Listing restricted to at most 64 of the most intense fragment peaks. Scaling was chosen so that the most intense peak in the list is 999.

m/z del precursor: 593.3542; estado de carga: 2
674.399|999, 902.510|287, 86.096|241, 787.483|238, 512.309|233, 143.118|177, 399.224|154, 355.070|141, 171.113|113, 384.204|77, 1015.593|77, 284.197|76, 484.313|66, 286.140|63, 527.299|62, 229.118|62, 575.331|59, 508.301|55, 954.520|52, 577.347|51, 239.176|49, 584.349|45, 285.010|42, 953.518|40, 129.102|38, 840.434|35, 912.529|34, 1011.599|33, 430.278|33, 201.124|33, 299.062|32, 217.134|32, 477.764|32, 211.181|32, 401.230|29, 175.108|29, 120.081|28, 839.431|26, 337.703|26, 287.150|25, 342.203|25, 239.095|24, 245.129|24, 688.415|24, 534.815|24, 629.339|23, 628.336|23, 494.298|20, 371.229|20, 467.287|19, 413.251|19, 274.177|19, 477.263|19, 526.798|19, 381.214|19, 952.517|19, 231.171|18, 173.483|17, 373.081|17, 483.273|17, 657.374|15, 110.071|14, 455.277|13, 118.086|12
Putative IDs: {"GLLDLPFRVGV": "very high, 99%"}
Molecular formula: C56H92N14O14
Calculated monoisotopic mass: 1184.6917 Da
Bond coverage: 9 of 10
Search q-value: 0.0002
From protein: Structural maintenance of chromosomes flexible hinge domain-containing protein 1 (SMCHD1, A6NHR9)
Organism: Homo sapiens
Neutral mass: 1184.694 Da
Order not fixed by the main ion series: G1-L2
Peak identities:
674.399|999 = y6, 902.510|287 = y8, 86.096|241 = imm L/I, 787.483|238 = y7, 512.309|233 = b5, 143.118|177 = a2, 399.224|154 = b4, 355.070|141 = none, 171.113|113 = b2, 384.204|77 = none, 1015.593|77 = y9, 284.197|76 = b3, 484.313|66 = a5, 286.140|63 = none, 527.299|62 = none, 229.118|62 = internal LD, 575.331|59 = none, 508.301|55 = y9(2+), 954.520|52 = none, 577.347|51 = y5, 239.176|49 = none, 584.349|45 = p-H2O(2+), 285.010|42 = none, 953.518|40 = none, 129.102|38 = none, 840.434|35 = none, 912.529|34 = b8, 1011.599|33 = b9, 430.278|33 = y4, 201.124|33 = internal LD-CO, 299.062|32 = none, 217.134|32 = internal PF-CO, 477.764|32 = none, 211.181|32 = none, 401.230|29 = internal PFR, 175.108|29 = y2, 120.081|28 = imm F, 839.431|26 = none, 337.703|26 = y6(2+), 287.150|25 = none, 342.203|25 = internal LLD, 239.095|24 = none, 245.129|24 = internal PF, 688.415|24 = none, 534.815|24 = b10(2+), 629.339|23 = none, 628.336|23 = none, 494.298|20 = b5-H2O, 371.229|20 = a4, 467.287|19 = none, 413.251|19 = y4-NH3, 274.177|19 = y3, 477.263|19 = none, 526.798|19 = none, 381.214|19 = b4-H2O, 952.517|19 = none, 231.171|18 = none, 173.483|17 = none, 373.081|17 = none, 483.273|17 = none, 657.374|15 = y6-NH3, 110.071|14 = none, 455.277|13 = none, 118.086|12 = y1

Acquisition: This one is from Homo sapiens. The study characterises the HLA class I immunopeptidome of an Ewing sarcoma cell line expressing HLA-A*02:01 to find presented epitopes of the tumour-associated antigen LOXHD1. Cells were analysed before and after interferon gamma exposure, and the eluted peptides were fractionated into pools before LC-MS. The peptides under study were measured in the absence of a protease digestion step. Fragmentation by HCD; spectra measured on Orbitrap Fusion.